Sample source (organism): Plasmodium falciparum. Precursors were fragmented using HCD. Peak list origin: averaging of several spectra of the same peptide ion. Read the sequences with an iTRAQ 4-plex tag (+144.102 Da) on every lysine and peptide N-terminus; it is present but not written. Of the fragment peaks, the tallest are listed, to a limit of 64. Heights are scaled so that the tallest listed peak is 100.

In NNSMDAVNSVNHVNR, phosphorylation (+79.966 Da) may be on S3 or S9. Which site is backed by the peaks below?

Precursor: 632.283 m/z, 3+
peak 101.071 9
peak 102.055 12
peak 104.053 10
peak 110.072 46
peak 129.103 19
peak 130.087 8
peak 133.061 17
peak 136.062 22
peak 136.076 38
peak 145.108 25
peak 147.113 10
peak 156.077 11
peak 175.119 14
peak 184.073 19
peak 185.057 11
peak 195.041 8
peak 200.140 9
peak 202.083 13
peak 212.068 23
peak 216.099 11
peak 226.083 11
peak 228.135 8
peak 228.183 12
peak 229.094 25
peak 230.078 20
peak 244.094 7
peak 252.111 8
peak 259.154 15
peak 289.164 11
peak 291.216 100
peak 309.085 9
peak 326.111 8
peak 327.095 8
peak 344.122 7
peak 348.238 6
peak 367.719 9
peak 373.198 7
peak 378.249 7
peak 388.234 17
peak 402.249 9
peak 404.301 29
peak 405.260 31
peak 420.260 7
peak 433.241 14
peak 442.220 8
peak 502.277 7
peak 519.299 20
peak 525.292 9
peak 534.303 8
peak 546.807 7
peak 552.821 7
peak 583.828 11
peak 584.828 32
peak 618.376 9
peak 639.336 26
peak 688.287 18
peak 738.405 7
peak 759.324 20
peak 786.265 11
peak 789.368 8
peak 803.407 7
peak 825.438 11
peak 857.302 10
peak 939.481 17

Fits S3, not S9: b5+ at 786.265, y7+ at 825.438 and y8+ at 939.481. The location is S3: NNS[Phospho]MDAVNSVNHVNR.

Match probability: 99%
Peak annotations: immonium M (104.05), immonium H (110.07), cleaved tag (145.11), y1+ (175.12), b1+ (259.15), y2+ (289.16), b2+ (373.20), y3+ (388.23), b3-H3PO4+ (442.22), y4+ (525.29), y5+ (639.34), b5-H3PO4+ (688.29), y6+ (738.41), b6-H3PO4+ (759.32), b5+ (786.27), y7+ (825.44), b6+ (857.30), y8+ (939.48)